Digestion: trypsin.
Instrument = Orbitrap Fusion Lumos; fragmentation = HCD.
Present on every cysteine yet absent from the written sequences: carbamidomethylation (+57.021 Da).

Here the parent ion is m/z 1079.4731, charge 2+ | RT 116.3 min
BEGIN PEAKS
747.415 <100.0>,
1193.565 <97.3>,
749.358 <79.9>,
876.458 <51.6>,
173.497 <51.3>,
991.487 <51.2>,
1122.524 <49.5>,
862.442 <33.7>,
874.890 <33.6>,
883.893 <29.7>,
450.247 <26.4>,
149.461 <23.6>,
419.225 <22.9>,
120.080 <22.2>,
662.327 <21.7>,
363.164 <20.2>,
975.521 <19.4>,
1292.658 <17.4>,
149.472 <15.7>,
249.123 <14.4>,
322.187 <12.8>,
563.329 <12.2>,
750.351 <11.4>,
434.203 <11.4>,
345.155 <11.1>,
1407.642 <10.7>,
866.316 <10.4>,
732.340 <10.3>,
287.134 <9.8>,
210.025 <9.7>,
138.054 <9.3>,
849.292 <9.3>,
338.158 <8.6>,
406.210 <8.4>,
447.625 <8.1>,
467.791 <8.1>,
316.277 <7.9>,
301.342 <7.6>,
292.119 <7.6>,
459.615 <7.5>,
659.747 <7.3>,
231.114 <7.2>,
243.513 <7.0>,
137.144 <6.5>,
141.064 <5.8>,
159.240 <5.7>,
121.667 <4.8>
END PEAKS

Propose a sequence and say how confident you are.
FTNASDDDVAMDEPSLQFR - high, 99%

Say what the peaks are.
747.42  y6+
1193.57  y10+
876.46  y7+
991.49  y8+
1122.52  y9+
450.25  y3+
120.08  F immonium
363.16  b3+
249.12  b2+
322.19  y2+
563.33  y4+
434.20  b4+
345.16  b3-H2O+
866.32  b8+
287.13  internal TNA
849.29  b8-NH3+
406.21  a4+
231.11  b2-H2O+